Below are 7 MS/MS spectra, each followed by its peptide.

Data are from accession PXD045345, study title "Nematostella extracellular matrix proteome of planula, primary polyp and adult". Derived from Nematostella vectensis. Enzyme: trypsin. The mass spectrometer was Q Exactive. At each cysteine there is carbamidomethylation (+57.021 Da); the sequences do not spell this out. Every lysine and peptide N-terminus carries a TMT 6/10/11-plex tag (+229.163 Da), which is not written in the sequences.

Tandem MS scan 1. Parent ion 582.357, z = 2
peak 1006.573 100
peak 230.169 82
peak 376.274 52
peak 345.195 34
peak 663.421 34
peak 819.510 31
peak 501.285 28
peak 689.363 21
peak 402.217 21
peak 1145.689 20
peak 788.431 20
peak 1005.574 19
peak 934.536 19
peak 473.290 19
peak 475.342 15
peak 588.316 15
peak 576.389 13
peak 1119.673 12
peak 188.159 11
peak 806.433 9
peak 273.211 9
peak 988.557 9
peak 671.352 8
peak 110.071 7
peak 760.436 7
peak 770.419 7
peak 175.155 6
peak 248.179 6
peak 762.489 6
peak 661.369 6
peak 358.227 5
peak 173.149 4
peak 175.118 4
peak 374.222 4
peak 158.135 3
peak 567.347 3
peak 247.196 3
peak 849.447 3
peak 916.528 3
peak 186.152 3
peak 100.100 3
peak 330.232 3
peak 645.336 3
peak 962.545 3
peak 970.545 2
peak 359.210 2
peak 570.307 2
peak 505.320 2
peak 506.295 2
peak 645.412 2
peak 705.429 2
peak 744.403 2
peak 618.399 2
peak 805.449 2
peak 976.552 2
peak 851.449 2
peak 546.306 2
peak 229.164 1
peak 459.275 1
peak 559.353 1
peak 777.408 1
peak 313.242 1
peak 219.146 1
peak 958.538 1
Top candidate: DGVSTVK
Conf.: very high, 99%
Formula: C45[13C]8H92N10[15N]2O16; Bonds covered: 6 of 6
Interpreted peaks:
peak 1006.573 100 (?)
peak 230.169 82 (intact tag)
peak 376.274 52 (y1)
peak 345.195 34 (b1)
peak 663.421 34 (y4)
peak 819.510 31 (y6)
peak 501.285 28 (b3)
peak 689.363 21 (b5)
peak 402.217 21 (b2)
peak 1145.689 20 (?)
peak 788.431 20 (b6)
peak 1005.574 19 (?)
peak 934.536 19 (?)
peak 473.290 19 (a3)
peak 475.342 15 (y2)
peak 588.316 15 (b4)
peak 576.389 13 (y3)
peak 1119.673 12 (?)
peak 188.159 11 (?)
peak 806.433 9 (?)
peak 273.211 9 (?)
peak 988.557 9 (?)
peak 671.352 8 (b5-H2O)
peak 110.071 7 (?)
peak 760.436 7 (a6)
peak 770.419 7 (b6-H2O)
peak 175.155 6 (?)
peak 248.179 6 (?)
peak 762.489 6 (y5)
peak 661.369 6 (a5)
peak 358.227 5 (?)
peak 173.149 4 (?)
peak 175.118 4 (?)
peak 374.222 4 (a2)
peak 158.135 3 (?)
peak 567.347 3 (?)
peak 247.196 3 (?)
peak 849.447 3 (?)
peak 916.528 3 (?)
peak 186.152 3 (?)
peak 100.100 3 (?)
peak 330.232 3 (?)
peak 645.336 3 (?)
peak 962.545 3 (?)
peak 970.545 2 (?)
peak 359.210 2 (?)
peak 570.307 2 (b4-H2O)
peak 505.320 2 (?)
peak 506.295 2 (?)
peak 645.412 2 (y4-H2O)
peak 705.429 2 (?)
peak 744.403 2 (?)
peak 618.399 2 (?)
peak 805.449 2 (?)
peak 976.552 2 (?)
peak 851.449 2 (?)
peak 546.306 2 (?)
peak 229.164 1 (?)
peak 459.275 1 (?)
peak 559.353 1 (?)
peak 777.408 1 (?)
peak 313.242 1 (?)
peak 219.146 1 (?)
peak 958.538 1 (?)

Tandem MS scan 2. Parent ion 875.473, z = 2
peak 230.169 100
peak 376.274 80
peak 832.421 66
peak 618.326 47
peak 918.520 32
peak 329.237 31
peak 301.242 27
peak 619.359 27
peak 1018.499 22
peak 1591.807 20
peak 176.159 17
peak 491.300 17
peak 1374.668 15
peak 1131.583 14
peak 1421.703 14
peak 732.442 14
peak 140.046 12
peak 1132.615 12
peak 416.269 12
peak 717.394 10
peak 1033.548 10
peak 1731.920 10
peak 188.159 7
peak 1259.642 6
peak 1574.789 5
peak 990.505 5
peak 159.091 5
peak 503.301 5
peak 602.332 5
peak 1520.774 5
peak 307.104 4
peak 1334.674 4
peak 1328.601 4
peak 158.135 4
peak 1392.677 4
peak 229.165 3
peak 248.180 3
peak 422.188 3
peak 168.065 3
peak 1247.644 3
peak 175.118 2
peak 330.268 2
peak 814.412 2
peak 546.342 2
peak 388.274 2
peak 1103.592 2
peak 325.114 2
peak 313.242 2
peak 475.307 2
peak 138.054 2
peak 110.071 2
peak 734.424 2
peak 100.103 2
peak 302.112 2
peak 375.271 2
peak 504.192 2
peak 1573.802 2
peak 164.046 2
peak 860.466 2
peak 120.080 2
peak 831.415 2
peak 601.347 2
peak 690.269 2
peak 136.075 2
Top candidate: VSSDVDWIQDK
Conf.: very high, 99%
Formula: C72[13C]8H126N16[15N]2O25; Bonds covered: 10 of 10
Interpreted peaks:
peak 230.169 100 (intact tag)
peak 376.274 80 (y1)
peak 832.421 66 (b6)
peak 618.326 47 (b4)
peak 918.520 32 (y5)
peak 329.237 31 (b1)
peak 301.242 27 (a1)
peak 619.359 27 (y3)
peak 1018.499 22 (b7)
peak 1591.807 20 (?)
peak 176.159 17 (?)
peak 491.300 17 (y2)
peak 1374.668 15 (b10)
peak 1131.583 14 (b8)
peak 1421.703 14 (y10)
peak 732.442 14 (y4)
peak 140.046 12 (?)
peak 1132.615 12 (y7)
peak 416.269 12 (b2)
peak 717.394 10 (b5)
peak 1033.548 10 (y6)
peak 1731.920 10 (?)
peak 188.159 7 (?)
peak 1259.642 6 (b9)
peak 1574.789 5 (?)
peak 990.505 5 (a7)
peak 159.091 5 (immonium W)
peak 503.301 5 (b3)
peak 602.332 5 (y3-NH3)
peak 1520.774 5 (?)
peak 307.104 4 (?)
peak 1334.674 4 (y9)
peak 1328.601 4 (?)
peak 158.135 4 (?)
peak 1392.677 4 (?)
peak 229.165 3 (?)
peak 248.180 3 (?)
peak 422.188 3 (?)
peak 168.065 3 (?)
peak 1247.644 3 (y8)
peak 175.118 2 (?)
peak 330.268 2 (?)
peak 814.412 2 (b6-H2O)
peak 546.342 2 (?)
peak 388.274 2 (a2)
peak 1103.592 2 (a8)
peak 325.114 2 (?)
peak 313.242 2 (?)
peak 475.307 2 (a3)
peak 138.054 2 (?)
peak 110.071 2 (?)
peak 734.424 2 (?)
peak 100.103 2 (?)
peak 302.112 2 (int. DW)
peak 375.271 2 (?)
peak 504.192 2 (?)
peak 1573.802 2 (?)
peak 164.046 2 (?)
peak 860.466 2 (?)
peak 120.080 2 (?)
peak 831.415 2 (?)
peak 601.347 2 (y3-H2O)
peak 690.269 2 (?)
peak 136.075 2 (?)

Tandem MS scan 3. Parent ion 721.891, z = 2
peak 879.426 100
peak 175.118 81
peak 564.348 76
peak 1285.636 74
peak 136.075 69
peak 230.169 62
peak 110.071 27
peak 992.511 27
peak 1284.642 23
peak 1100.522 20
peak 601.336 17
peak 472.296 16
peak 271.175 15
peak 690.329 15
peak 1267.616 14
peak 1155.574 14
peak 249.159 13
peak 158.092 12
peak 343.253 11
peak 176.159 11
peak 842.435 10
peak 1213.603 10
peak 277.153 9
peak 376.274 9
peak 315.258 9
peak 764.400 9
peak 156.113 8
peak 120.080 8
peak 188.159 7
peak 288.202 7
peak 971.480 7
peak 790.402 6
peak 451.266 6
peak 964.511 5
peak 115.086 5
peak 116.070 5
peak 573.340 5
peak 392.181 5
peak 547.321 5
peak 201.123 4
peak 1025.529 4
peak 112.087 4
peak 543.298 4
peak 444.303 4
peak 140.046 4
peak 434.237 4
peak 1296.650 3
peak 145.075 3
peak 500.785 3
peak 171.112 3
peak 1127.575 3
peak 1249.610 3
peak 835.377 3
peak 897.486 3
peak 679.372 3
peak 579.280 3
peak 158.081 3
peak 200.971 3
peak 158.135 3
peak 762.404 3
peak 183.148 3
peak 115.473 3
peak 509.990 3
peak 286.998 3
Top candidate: LEEYDIYLR
Conf.: very high, 99%
Formula: C64[13C]4H104N13[15N]O20; Bonds covered: 8 of 8
Interpreted peaks:
peak 879.426 100 (b5)
peak 175.118 81 (y1)
peak 564.348 76 (y4)
peak 1285.636 74 (?)
peak 136.075 69 (immonium Y)
peak 230.169 62 (intact tag)
peak 110.071 27 (?)
peak 992.511 27 (b6)
peak 1284.642 23 (?)
peak 1100.522 20 (y8)
peak 601.336 17 (b3)
peak 472.296 16 (b2)
peak 271.175 15 (y2-NH3)
peak 690.329 15 (?)
peak 1267.616 14 (?)
peak 1155.574 14 (b7)
peak 249.159 13 (int. IY-CO)
peak 158.092 12 (y1-NH3)
peak 343.253 11 (b1)
peak 176.159 11 (?)
peak 842.435 10 (y6)
peak 1213.603 10 (?)
peak 277.153 9 (int. IY)
peak 376.274 9 (?)
peak 315.258 9 (a1)
peak 764.400 9 (b4)
peak 156.113 8 (?)
peak 120.080 8 (?)
peak 188.159 7 (?)
peak 288.202 7 (y2)
peak 971.480 7 (y7)
peak 790.402 6 (?)
peak 451.266 6 (y3)
peak 964.511 5 (a6)
peak 115.086 5 (?)
peak 116.070 5 (?)
peak 573.340 5 (a3)
peak 392.181 5 (int. YDI)
peak 547.321 5 (y4-NH3)
peak 201.123 4 (?)
peak 1025.529 4 (?)
peak 112.087 4 (immonium R-NH3)
peak 543.298 4 (?)
peak 444.303 4 (a2)
peak 140.046 4 (?)
peak 434.237 4 (y3-NH3)
peak 1296.650 3 (?)
peak 145.075 3 (?)
peak 500.785 3 (?)
peak 171.112 3 (?)
peak 1127.575 3 (a7)
peak 1249.610 3 (?)
peak 835.377 3 (?)
peak 897.486 3 (?)
peak 679.372 3 (y5)
peak 579.280 3 (?)
peak 158.081 3 (?)
peak 200.971 3 (?)
peak 158.135 3 (?)
peak 762.404 3 (?)
peak 183.148 3 (?)
peak 115.473 3 (?)
peak 509.990 3 (?)
peak 286.998 3 (?)

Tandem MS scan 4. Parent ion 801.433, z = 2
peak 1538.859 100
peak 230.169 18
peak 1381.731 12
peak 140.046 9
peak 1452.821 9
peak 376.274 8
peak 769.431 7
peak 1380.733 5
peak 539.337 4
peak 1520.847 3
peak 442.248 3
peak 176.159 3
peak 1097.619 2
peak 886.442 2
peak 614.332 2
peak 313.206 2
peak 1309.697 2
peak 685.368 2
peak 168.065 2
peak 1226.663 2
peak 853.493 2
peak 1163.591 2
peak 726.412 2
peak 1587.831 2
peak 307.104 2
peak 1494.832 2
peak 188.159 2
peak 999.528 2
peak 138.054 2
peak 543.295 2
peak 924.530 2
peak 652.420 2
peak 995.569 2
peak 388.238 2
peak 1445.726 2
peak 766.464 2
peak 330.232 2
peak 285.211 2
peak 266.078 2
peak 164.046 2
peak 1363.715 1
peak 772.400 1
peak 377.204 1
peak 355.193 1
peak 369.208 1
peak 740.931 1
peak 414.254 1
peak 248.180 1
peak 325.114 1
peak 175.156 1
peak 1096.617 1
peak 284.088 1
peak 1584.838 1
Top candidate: M(ox)ETAASNLYK
Conf.: high, 90%
Formula: C64[13C]8H118N14[15N]2O22S; Bonds covered: 9 of 9
Interpreted peaks:
peak 1538.859 100 (?)
peak 230.169 18 (intact tag)
peak 1381.731 12 (?)
peak 140.046 9 (?)
peak 1452.821 9 (?)
peak 376.274 8 (y1)
peak 769.431 7 (prec-CH4SO 2+)
peak 1380.733 5 (?)
peak 539.337 4 (y2)
peak 1520.847 3 (?)
peak 442.248 3 (b2-CH4SO)
peak 176.159 3 (?)
peak 1097.619 2 (?)
peak 886.442 2 (b7-CH4SO)
peak 614.332 2 (b4-CH4SO)
peak 313.206 2 (?)
peak 1309.697 2 (?)
peak 685.368 2 (b5-CH4SO)
peak 168.065 2 (?)
peak 1226.663 2 (?)
peak 853.493 2 (y5)
peak 1163.591 2 (?)
peak 726.412 2 (?)
peak 1587.831 2 (?)
peak 307.104 2 (?)
peak 1494.832 2 (?)
peak 188.159 2 (?)
peak 999.528 2 (b8-CH4SO)
peak 138.054 2 (?)
peak 543.295 2 (b3-CH4SO)
peak 924.530 2 (y6)
peak 652.420 2 (y3)
peak 995.569 2 (y7)
peak 388.238 2 (?)
peak 1445.726 2 (?)
peak 766.464 2 (y4)
peak 330.232 2 (?)
peak 285.211 2 (?)
peak 266.078 2 (?)
peak 164.046 2 (?)
peak 1363.715 1 (?)
peak 772.400 1 (b6-CH4SO)
peak 377.204 1 (b1)
peak 355.193 1 (?)
peak 369.208 1 (?)
peak 740.931 1 (?)
peak 414.254 1 (?)
peak 248.180 1 (?)
peak 325.114 1 (?)
peak 175.156 1 (?)
peak 1096.617 1 (y8)
peak 284.088 1 (?)
peak 1584.838 1 (?)

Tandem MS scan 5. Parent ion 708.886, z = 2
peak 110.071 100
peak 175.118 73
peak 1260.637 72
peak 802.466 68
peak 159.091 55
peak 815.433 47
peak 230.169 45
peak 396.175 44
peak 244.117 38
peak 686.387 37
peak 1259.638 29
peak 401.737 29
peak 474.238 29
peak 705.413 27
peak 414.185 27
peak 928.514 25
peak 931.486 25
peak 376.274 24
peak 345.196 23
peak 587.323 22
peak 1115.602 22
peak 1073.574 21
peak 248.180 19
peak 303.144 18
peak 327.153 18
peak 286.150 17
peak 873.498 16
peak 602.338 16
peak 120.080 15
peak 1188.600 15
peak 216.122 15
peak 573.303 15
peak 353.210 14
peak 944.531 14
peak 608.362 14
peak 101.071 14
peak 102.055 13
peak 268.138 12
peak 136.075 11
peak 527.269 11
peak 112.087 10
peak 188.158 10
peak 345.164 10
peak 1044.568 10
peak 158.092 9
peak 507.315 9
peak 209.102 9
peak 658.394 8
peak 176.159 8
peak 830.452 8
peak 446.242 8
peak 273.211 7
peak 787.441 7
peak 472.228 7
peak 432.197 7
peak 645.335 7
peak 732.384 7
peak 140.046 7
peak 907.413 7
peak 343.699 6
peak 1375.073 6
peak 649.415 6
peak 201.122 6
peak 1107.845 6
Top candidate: DELVELWQR
Conf.: very high, 99%
Formula: C61[13C]4H102N15[15N]O19; Bonds covered: 7 of 8
Interpreted peaks:
peak 110.071 100 (?)
peak 175.118 73 (y1)
peak 1260.637 72 (?)
peak 802.466 68 (?)
peak 159.091 55 (immonium W)
peak 815.433 47 (b5)
peak 230.169 45 (intact tag)
peak 396.175 44 (?)
peak 244.117 38 (?)
peak 686.387 37 (b4)
peak 1259.638 29 (?)
peak 401.737 29 (?)
peak 474.238 29 (b2)
peak 705.413 27 (?)
peak 414.185 27 (?)
peak 928.514 25 (b6)
peak 931.486 25 (?)
peak 376.274 24 (?)
peak 345.196 23 (b1)
peak 587.323 22 (b3)
peak 1115.602 22 (?)
peak 1073.574 21 (?)
peak 248.180 19 (?)
peak 303.144 18 (?)
peak 327.153 18 (?)
peak 286.150 17 (y2-NH3)
peak 873.498 16 (?)
peak 602.338 16 (y4)
peak 120.080 15 (?)
peak 1188.600 15 (?)
peak 216.122 15 (?)
peak 573.303 15 (?)
peak 353.210 14 (?)
peak 944.531 14 (?)
peak 608.362 14 (?)
peak 101.071 14 (immonium Q)
peak 102.055 13 (immonium E)
peak 268.138 12 (?)
peak 136.075 11 (?)
peak 527.269 11 (?)
peak 112.087 10 (immonium R-NH3)
peak 188.158 10 (?)
peak 345.164 10 (?)
peak 1044.568 10 (?)
peak 158.092 9 (y1-NH3)
peak 507.315 9 (?)
peak 209.102 9 (?)
peak 658.394 8 (a4)
peak 176.159 8 (?)
peak 830.452 8 (y6)
peak 446.242 8 (a2)
peak 273.211 7 (?)
peak 787.441 7 (a5)
peak 472.228 7 (y3-NH3)
peak 432.197 7 (?)
peak 645.335 7 (?)
peak 732.384 7 (?)
peak 140.046 7 (?)
peak 907.413 7 (?)
peak 343.699 6 (?)
peak 1375.073 6 (?)
peak 649.415 6 (?)
peak 201.122 6 (?)
peak 1107.845 6 (?)

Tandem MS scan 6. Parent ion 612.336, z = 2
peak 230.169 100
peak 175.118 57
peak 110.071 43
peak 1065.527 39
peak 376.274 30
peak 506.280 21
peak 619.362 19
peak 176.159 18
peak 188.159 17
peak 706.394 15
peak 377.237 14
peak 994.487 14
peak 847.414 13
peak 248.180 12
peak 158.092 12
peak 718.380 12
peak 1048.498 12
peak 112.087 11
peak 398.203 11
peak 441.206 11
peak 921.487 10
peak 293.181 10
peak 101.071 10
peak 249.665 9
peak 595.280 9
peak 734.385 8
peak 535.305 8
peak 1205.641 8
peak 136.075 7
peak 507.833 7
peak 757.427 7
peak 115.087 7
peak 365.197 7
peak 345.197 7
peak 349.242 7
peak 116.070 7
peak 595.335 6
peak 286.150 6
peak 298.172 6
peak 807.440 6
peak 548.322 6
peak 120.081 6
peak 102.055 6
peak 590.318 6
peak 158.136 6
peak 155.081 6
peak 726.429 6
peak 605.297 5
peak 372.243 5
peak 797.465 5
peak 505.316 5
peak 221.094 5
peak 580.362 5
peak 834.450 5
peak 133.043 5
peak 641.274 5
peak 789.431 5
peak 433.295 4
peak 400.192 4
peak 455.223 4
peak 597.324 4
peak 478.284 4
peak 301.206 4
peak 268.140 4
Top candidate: FNLTESQR
Conf.: high, 95%
Formula: C50[13C]4H87N14[15N]O17; Bonds covered: 4 of 7
Interpreted peaks:
peak 230.169 100 (intact tag)
peak 175.118 57 (y1)
peak 110.071 43 (?)
peak 1065.527 39 (?)
peak 376.274 30 (?)
peak 506.280 21 (?)
peak 619.362 19 (?)
peak 176.159 18 (?)
peak 188.159 17 (?)
peak 706.394 15 (?)
peak 377.237 14 (b1)
peak 994.487 14 (?)
peak 847.414 13 (y7)
peak 248.180 12 (?)
peak 158.092 12 (y1-NH3)
peak 718.380 12 (?)
peak 1048.498 12 (?)
peak 112.087 11 (immonium R-NH3)
peak 398.203 11 (?)
peak 441.206 11 (?)
peak 921.487 10 (b6)
peak 293.181 10 (?)
peak 101.071 10 (immonium Q)
peak 249.665 9 (?)
peak 595.280 9 (?)
peak 734.385 8 (?)
peak 535.305 8 (?)
peak 1205.641 8 (?)
peak 136.075 7 (?)
peak 507.833 7 (?)
peak 757.427 7 (?)
peak 115.087 7 (?)
peak 365.197 7 (?)
peak 345.197 7 (?)
peak 349.242 7 (a1)
peak 116.070 7 (?)
peak 595.335 6 (?)
peak 286.150 6 (y2-NH3)
peak 298.172 6 (?)
peak 807.440 6 (?)
peak 548.322 6 (?)
peak 120.081 6 (immonium F)
peak 102.055 6 (immonium E)
peak 590.318 6 (?)
peak 158.136 6 (?)
peak 155.081 6 (?)
peak 726.429 6 (?)
peak 605.297 5 (?)
peak 372.243 5 (?)
peak 797.465 5 (?)
peak 505.316 5 (?)
peak 221.094 5 (?)
peak 580.362 5 (?)
peak 834.450 5 (b5)
peak 133.043 5 (?)
peak 641.274 5 (?)
peak 789.431 5 (?)
peak 433.295 4 (?)
peak 400.192 4 (?)
peak 455.223 4 (?)
peak 597.324 4 (?)
peak 478.284 4 (?)
peak 301.206 4 (?)
peak 268.140 4 (?)

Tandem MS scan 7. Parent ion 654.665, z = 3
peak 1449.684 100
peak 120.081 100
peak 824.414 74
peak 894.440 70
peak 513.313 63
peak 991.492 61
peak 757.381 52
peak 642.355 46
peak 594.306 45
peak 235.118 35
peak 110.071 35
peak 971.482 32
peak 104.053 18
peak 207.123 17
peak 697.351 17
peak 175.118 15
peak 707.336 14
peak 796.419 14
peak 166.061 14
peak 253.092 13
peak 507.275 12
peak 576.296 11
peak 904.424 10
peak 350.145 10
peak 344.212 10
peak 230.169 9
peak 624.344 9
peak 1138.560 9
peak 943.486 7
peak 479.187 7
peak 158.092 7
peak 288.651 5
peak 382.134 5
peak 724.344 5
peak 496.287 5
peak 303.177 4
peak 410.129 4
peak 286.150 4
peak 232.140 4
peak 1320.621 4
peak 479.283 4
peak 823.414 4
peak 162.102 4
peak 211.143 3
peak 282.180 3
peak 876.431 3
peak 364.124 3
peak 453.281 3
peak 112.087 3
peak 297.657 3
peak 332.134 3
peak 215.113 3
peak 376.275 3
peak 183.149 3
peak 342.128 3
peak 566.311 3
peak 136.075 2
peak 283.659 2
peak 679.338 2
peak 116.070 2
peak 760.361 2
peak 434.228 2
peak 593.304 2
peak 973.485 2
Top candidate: NYSMVFPHDEPLAGR
Conf.: very high, 99%
Formula: C85[13C]4H133N22[15N]O25S; Bonds covered: 12 of 14
Interpreted peaks:
peak 1449.684 100 (?)
peak 120.081 100 (immonium F)
peak 824.414 74 (b5)
peak 894.440 70 (y8)
peak 513.313 63 (y5)
peak 991.492 61 (y9)
peak 757.381 52 (y7)
peak 642.355 46 (y6)
peak 594.306 45 (b3)
peak 235.118 35 (int. PH)
peak 110.071 35 (immonium H)
peak 971.482 32 (b6)
peak 104.053 18 (immonium M)
peak 207.123 17 (int. PH-CO)
peak 697.351 17 (?)
peak 175.118 15 (y1)
peak 707.336 14 (b4-H2O)
peak 796.419 14 (a5)
peak 166.061 14 (?)
peak 253.092 13 (int. HD)
peak 507.275 12 (b2)
peak 576.296 11 (b3-H2O)
peak 904.424 10 (?)
peak 350.145 10 (int. PHD)
peak 344.212 10 (b1)
peak 230.169 9 (intact tag)
peak 624.344 9 (y6-H2O)
peak 1138.560 9 (y10)
peak 943.486 7 (a6)
peak 479.187 7 (int. PHDE)
peak 158.092 7 (y1-NH3)
peak 288.651 5 (?)
peak 382.134 5 (int. HDE)
peak 724.344 5 (?)
peak 496.287 5 (y5-NH3)
peak 303.177 4 (y3)
peak 410.129 4 (?)
peak 286.150 4 (y3-NH3)
peak 232.140 4 (y2)
peak 1320.621 4 (b9)
peak 479.283 4 (a2)
peak 823.414 4 (?)
peak 162.102 4 (?)
peak 211.143 3 (int. PL)
peak 282.180 3 (int. PLA)
peak 876.431 3 (y8-H2O)
peak 364.124 3 (int. HDE-H2O)
peak 453.281 3 (?)
peak 112.087 3 (immonium R-NH3)
peak 297.657 3 (?)
peak 332.134 3 (?)
peak 215.113 3 (y2-NH3)
peak 376.275 3 (?)
peak 183.149 3 (int. PL-CO)
peak 342.128 3 (int. DEP)
peak 566.311 3 (a3)
peak 136.075 2 (immonium Y)
peak 283.659 2 (?)
peak 679.338 2 (?)
peak 116.070 2 (?)
peak 760.361 2 (?)
peak 434.228 2 (?)
peak 593.304 2 (?)
peak 973.485 2 (y9-H2O)